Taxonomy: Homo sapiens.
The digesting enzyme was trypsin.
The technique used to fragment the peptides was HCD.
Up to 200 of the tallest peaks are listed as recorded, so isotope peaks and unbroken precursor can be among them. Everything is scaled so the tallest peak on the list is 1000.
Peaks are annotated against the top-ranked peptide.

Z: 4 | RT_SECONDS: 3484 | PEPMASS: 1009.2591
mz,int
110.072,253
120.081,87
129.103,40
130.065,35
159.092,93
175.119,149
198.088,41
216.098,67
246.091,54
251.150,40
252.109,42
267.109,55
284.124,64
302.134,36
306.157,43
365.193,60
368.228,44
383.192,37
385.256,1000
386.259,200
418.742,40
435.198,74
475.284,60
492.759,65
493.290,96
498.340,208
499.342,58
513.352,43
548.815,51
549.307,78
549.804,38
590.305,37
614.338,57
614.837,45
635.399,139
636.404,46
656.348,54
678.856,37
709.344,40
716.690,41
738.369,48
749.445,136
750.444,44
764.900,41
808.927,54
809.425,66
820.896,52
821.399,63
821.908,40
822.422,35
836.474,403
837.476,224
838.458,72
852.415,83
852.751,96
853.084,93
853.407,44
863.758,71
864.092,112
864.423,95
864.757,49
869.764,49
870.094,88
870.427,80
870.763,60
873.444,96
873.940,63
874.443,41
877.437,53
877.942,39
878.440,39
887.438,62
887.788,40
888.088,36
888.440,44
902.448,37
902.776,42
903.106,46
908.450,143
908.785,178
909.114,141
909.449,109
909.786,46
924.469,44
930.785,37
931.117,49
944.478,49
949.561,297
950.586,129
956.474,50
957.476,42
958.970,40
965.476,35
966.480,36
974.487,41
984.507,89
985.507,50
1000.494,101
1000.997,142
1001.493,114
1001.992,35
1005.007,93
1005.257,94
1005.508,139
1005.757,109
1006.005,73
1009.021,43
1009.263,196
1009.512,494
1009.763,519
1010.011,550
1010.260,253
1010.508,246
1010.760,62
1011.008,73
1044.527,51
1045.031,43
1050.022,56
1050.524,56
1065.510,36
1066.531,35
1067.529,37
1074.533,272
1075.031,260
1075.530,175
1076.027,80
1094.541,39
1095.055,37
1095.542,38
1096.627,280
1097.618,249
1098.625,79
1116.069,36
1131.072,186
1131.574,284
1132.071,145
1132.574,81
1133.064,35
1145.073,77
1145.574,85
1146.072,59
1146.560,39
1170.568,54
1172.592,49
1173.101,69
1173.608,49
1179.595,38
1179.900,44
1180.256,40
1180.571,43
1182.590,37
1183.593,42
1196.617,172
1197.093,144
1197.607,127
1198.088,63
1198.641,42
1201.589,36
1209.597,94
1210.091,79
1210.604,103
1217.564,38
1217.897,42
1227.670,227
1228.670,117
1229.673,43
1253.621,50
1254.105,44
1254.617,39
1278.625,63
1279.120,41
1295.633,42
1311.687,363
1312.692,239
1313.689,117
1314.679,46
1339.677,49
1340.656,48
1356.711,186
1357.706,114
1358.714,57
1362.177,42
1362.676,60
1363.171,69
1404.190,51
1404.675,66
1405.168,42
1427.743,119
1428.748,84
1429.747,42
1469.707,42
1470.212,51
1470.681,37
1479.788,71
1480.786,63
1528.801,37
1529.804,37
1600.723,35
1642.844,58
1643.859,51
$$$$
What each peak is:
175.119	y1
385.256	y3
498.340	y4
635.399	y5
749.445	y6
836.474	y7
418.742	y7^2+
949.561	y8
475.284	y8^2+
1096.627	y9
548.815	y9^2+
1227.670	y10
614.338	y10^2+
1356.711	y11
678.856	y11^2+
1427.743	y12
1528.801	y13
764.900	y13^2+
1642.844	y14
887.438	y15^2+
1094.541	y19^2+
1145.073	y20^2+
1209.597	y21^2+
852.415	y22^3+
1362.177	y24^2+
908.450	y24^3+
1066.531	y28^3+
493.290	b4
738.369	b6
984.507	b8
492.759	b8^2+
549.307	b9^2+
1311.687	b11
656.348	b11^2+
1479.788	b13
808.927	b14^2+
873.444	b15^2+
974.487	b17^2+
1074.533	b19^2+
716.690	b19^3+
1131.072	b20^2+
1253.621	b22^2+
869.764	b23^3+
1339.677	b24^2+
1404.190	b25^2+
1469.707	b26^2+
368.228	y3-NH3
590.305	b5-NH3
965.476	b17-H2O^2+
1000.997	b18-H2O^2+
1295.633	b23-NH3^2+
1005.007	precursor-NH3^4+
1009.263	precursor^4+
198.088	internal NT-H2O
216.098	internal NT
246.091	internal NM
251.150	internal LH
252.109	internal HN
267.109	internal HE
284.124	internal DPA
302.134	internal TAE
306.157	internal PAH
365.193	internal NLH
383.192	internal VDPA
435.198	internal PAHE
110.072	imm(H)
120.081	imm(F)
386.259	y3 isotope
499.342	y4 isotope
549.804	b9^2+ isotope
614.837	y10^2+ isotope
636.404	y5 isotope
750.444	y6 isotope
809.425	b14^2+ isotope
837.476	y7 isotope
852.751	y22^3+ isotope
853.084	y22^3+ 2nd isotope
870.094	b23^3+ isotope
870.427	b23^3+ 2nd isotope
870.763	b23^3+ 3rd isotope
873.940	b15^2+ isotope
874.443	b15^2+ 2nd isotope
908.785	y24^3+ isotope
909.114	y24^3+ 2nd isotope
909.449	y24^3+ 3rd isotope
985.507	b8 isotope
1001.493	b18-H2O^2+ isotope
1001.992	b18-H2O^2+ 2nd isotope
1005.257	precursor-NH3^4+ isotope
1005.508	precursor-NH3^4+ 2nd isotope
1005.757	precursor-NH3^4+ 3rd isotope
1009.512	precursor^4+ isotope
1009.763	precursor^4+ 2nd isotope
1010.011	precursor^4+ 3rd isotope
1075.031	b19^2+ isotope
1075.530	b19^2+ 2nd isotope
1076.027	b19^2+ 3rd isotope
1131.574	b20^2+ isotope
1132.071	b20^2+ 2nd isotope
1132.574	b20^2+ 3rd isotope
1145.574	y20^2+ isotope
1146.072	y20^2+ 2nd isotope
1210.091	y21^2+ isotope
1228.670	y10 isotope
1229.673	y10 2nd isotope
1312.692	b11 isotope
1313.689	b11 2nd isotope
1357.706	y11 isotope
1358.714	y11 2nd isotope
1362.676	y24^2+ isotope
1363.171	y24^2+ 2nd isotope
1428.748	y12 isotope
1429.747	y12 2nd isotope
1470.212	b26^2+ isotope
1480.786	b13 isotope
1529.804	y13 isotope
1643.859	y14 isotope
Sequence: KNLHNMVFIVDPAHETTAELMNTAEMFLSNHIPLR (high, 99%)
Modifications: none | Formula: C178H281N49O52S3 | Calculated mass: 4033.0012 Da | Cleavages seen: 26 of 34 | Protein: UDP-glucose:glycoprotein glucosyltransferase 1 (UGGT1, Q9NYU2)